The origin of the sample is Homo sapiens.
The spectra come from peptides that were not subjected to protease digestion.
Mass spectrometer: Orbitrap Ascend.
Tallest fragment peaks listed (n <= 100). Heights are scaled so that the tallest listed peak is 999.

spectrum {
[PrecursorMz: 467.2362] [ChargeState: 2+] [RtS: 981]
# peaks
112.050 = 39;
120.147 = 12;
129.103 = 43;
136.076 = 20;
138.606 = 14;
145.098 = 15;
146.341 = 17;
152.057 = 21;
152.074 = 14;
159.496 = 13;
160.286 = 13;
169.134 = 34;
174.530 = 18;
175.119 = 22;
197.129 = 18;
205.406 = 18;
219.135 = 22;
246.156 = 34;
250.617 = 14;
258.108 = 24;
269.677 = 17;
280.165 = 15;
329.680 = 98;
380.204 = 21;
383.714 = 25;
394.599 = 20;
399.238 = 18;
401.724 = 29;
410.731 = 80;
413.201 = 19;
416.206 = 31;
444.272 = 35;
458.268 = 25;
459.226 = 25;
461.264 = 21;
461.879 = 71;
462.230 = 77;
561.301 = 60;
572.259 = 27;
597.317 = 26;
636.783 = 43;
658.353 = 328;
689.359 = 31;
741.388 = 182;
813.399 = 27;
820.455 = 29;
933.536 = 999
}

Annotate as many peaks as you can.
175.119 y1, 246.156 y2, 462.230 y4, 561.301 y5, 658.353 y6, 329.680 y6(2+), 380.204 y7(2+), 741.388 y7-H2O, 258.108 b3-H2O, 413.201 int. PVSE

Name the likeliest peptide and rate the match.
SSTPVSEAR - 99%